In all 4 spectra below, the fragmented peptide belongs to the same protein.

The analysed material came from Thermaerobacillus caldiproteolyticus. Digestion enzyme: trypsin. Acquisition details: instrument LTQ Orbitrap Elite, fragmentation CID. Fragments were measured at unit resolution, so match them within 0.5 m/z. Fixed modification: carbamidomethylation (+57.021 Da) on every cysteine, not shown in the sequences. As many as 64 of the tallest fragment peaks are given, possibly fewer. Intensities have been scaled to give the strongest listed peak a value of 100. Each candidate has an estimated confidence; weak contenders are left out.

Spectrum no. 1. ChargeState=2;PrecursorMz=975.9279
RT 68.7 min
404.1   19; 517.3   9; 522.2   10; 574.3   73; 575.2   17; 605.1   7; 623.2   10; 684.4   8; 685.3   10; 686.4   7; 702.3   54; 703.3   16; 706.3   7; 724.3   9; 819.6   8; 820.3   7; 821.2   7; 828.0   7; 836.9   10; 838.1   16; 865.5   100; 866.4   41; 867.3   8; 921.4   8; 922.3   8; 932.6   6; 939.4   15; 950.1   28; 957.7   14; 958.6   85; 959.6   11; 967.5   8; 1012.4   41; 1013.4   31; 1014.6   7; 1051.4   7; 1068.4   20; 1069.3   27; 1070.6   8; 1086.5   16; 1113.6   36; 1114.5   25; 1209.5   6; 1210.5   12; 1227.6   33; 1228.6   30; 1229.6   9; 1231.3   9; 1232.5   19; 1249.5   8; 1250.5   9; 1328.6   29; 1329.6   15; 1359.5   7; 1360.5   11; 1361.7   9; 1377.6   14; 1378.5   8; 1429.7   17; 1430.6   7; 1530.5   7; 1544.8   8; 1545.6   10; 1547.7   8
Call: YDQDTTNTFYQGLNDR
Conf.: 99%
Also possible: n/a
Fragment assignments:
404.1   19 y3; 517.3   9 y4; 522.2   10 b4; 574.3   73 y5; 575.2   17 y5 iso1; 605.1   7 ?; 623.2   10 b5; 684.4   8 y6-H2O; 685.3   10 y6-NH3; 686.4   7 ?; 702.3   54 y6; 703.3   16 y6 iso1; 706.3   7 b6-H2O; 724.3   9 b6; 819.6   8 ?; 820.3   7 b7-H2O; 821.2   7 ?; 828.0   7 y14-H2O++; 836.9   10 y14++; 838.1   16 ?; 865.5   100 y7; 866.4   41 y7 iso1; 867.3   8 ?; 921.4   8 b8-H2O; 922.3   8 ?; 932.6   6 ?; 939.4   15 b8; 950.1   28 ?; 957.7   14 ?; 958.6   85 ?; 959.6   11 ?; 967.5   8 ?; 1012.4   41 y8; 1013.4   31 y8 iso1; 1014.6   7 ?; 1051.4   7 ?; 1068.4   20 b9-H2O; 1069.3   27 b9-NH3; 1070.6   8 ?; 1086.5   16 b9; 1113.6   36 y9; 1114.5   25 y9 iso1; 1209.5   6 y10-H2O; 1210.5   12 y10-NH3; 1227.6   33 y10; 1228.6   30 y10 iso1; 1229.6   9 ?; 1231.3   9 ?; 1232.5   19 b10-NH3; 1249.5   8 b10; 1250.5   9 ?; 1328.6   29 y11; 1329.6   15 y11 iso1; 1359.5   7 b11-H2O; 1360.5   11 b11-NH3; 1361.7   9 ?; 1377.6   14 b11; 1378.5   8 b11 iso1; 1429.7   17 y12; 1430.6   7 y12 iso1; 1530.5   7 b13-NH3; 1544.8   8 y13; 1545.6   10 y13 iso1; 1547.7   8 b13

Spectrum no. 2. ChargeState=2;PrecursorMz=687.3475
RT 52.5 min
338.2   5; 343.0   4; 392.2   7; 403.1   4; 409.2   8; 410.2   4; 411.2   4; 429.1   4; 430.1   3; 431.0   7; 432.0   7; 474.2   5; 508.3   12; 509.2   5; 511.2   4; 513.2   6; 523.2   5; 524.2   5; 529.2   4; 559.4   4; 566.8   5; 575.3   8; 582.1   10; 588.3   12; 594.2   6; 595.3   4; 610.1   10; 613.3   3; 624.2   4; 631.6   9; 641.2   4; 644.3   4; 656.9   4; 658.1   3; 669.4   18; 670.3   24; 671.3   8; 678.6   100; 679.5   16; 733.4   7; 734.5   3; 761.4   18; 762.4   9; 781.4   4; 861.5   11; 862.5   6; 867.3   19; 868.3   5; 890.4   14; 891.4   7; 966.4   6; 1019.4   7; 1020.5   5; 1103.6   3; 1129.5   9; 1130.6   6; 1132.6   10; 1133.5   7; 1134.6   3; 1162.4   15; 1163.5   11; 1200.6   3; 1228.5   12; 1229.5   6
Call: QILEEGETAVER
Conf.: 99%
Also possible: n/a
Fragment assignments:
338.2   5 b3-NH3; 343.0   4 ?; 392.2   7 ?; 403.1   4 y3; 409.2   8 ?; 410.2   4 ?; 411.2   4 ?; 429.1   4 ?; 430.1   3 ?; 431.0   7 ?; 432.0   7 ?; 474.2   5 y4; 508.3   12 ?; 509.2   5 ?; 511.2   4 ?; 513.2   6 ?; 523.2   5 ?; 524.2   5 ?; 529.2   4 ?; 559.4   4 ?; 566.8   5 y10++; 575.3   8 y5; 582.1   10 ?; 588.3   12 ?; 594.2   6 ?; 595.3   4 ?; 610.1   10 ?; 613.3   3 b5; 624.2   4 ?; 631.6   9 ?; 641.2   4 ?; 644.3   4 ?; 656.9   4 ?; 658.1   3 ?; 669.4   18 ?; 670.3   24 b6; 671.3   8 b6 iso1; 678.6   100 p-H2O++; 679.5   16 ?; 733.4   7 ?; 734.5   3 ?; 761.4   18 y7; 762.4   9 y7 iso1; 781.4   4 b7-H2O; 861.5   11 ?; 862.5   6 ?; 867.3   19 ?; 868.3   5 ?; 890.4   14 y8; 891.4   7 y8 iso1; 966.4   6 ?; 1019.4   7 y9; 1020.5   5 y9 iso1; 1103.6   3 ?; 1129.5   9 ?; 1130.6   6 ?; 1132.6   10 y10; 1133.5   7 y10 iso1; 1134.6   3 ?; 1162.4   15 ?; 1163.5   11 ?; 1200.6   3 ?; 1228.5   12 y11-NH3; 1229.5   6 y11-NH3 iso1

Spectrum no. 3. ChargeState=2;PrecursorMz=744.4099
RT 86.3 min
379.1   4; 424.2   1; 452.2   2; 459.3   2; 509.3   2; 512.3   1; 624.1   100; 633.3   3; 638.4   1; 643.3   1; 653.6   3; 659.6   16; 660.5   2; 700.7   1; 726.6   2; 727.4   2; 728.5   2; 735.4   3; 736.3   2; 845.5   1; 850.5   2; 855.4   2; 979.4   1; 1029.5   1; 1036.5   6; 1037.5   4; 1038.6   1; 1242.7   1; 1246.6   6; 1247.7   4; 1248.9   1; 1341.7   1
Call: GLAPLGEDYLNVVK
Conf.: 99%
Also possible: n/a
Fragment assignments:
379.1   4 ?; 424.2   1 ?; 452.2   2 ?; 459.3   2 y4; 509.3   2 b6; 512.3   1 ?; 624.1   100 y11++; 633.3   3 ?; 638.4   1 b7; 643.3   1 ?; 653.6   3 ?; 659.6   16 y12++; 660.5   2 ?; 700.7   1 ?; 726.6   2 ?; 727.4   2 ?; 728.5   2 ?; 735.4   3 ?; 736.3   2 ?; 845.5   1 ?; 850.5   2 y7; 855.4   2 ?; 979.4   1 ?; 1029.5   1 b10; 1036.5   6 y9; 1037.5   4 y9 iso1; 1038.6   1 ?; 1242.7   1 b12; 1246.6   6 y11; 1247.7   4 y11 iso1; 1248.9   1 ?; 1341.7   1 b13

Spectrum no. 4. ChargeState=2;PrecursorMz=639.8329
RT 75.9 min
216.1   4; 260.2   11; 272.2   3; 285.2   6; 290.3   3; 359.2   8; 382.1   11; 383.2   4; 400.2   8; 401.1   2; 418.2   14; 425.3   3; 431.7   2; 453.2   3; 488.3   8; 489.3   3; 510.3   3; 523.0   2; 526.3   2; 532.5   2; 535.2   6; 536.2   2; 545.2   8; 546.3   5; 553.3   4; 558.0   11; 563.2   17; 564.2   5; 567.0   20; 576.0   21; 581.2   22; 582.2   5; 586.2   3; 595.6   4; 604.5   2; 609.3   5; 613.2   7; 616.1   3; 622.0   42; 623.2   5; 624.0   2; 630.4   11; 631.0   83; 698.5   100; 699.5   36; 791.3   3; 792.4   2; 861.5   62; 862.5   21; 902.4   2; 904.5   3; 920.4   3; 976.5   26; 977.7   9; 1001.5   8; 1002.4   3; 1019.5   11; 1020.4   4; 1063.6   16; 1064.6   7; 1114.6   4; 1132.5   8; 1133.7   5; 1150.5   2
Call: AGSSDYPIEVLK
Conf.: 99%
Also possible: n/a
Fragment assignments:
216.1   4 b3; 260.2   11 y2; 272.2   3 ?; 285.2   6 b4-H2O; 290.3   3 ?; 359.2   8 y3; 382.1   11 ?; 383.2   4 ?; 400.2   8 b5-H2O; 401.1   2 b5-H2O iso1; 418.2   14 b5; 425.3   3 ?; 431.7   2 ?; 453.2   3 ?; 488.3   8 y4; 489.3   3 y4 iso1; 510.3   3 ?; 523.0   2 ?; 526.3   2 ?; 532.5   2 ?; 535.2   6 ?; 536.2   2 ?; 545.2   8 ?; 546.3   5 ?; 553.3   4 a6; 558.0   11 ?; 563.2   17 b6-H2O; 564.2   5 b6-H2O iso1; 567.0   20 y10-H2O++; 576.0   21 y10++; 581.2   22 b6; 582.2   5 b6 iso1; 586.2   3 ?; 595.6   4 ?; 604.5   2 ?; 609.3   5 ?; 613.2   7 ?; 616.1   3 ?; 622.0   42 ?; 623.2   5 ?; 624.0   2 ?; 630.4   11 ?; 631.0   83 p-H2O++; 698.5   100 y6; 699.5   36 y6 iso1; 791.3   3 b8; 792.4   2 b8 iso1; 861.5   62 y7; 862.5   21 y7 iso1; 902.4   2 b9-H2O; 904.5   3 ?; 920.4   3 b9; 976.5   26 y8; 977.7   9 y8 iso1; 1001.5   8 b10-H2O; 1002.4   3 b10-H2O iso1; 1019.5   11 b10; 1020.4   4 b10 iso1; 1063.6   16 y9; 1064.6   7 y9 iso1; 1114.6   4 b11-H2O; 1132.5   8 b11; 1133.7   5 b11 iso1; 1150.5   2 y10

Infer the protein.
Oligopeptidase F (HNR31_001708, A0A7V9Z6F6).

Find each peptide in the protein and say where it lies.
YDQDTTNTFYQGLNDR (87-102), GLAPLGEDYLNVVK (334-347), QILEEGETAVER (544-555), AGSSDYPIEVLK (562-573).

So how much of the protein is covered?
Of 605 residues, they cover 54 (9%).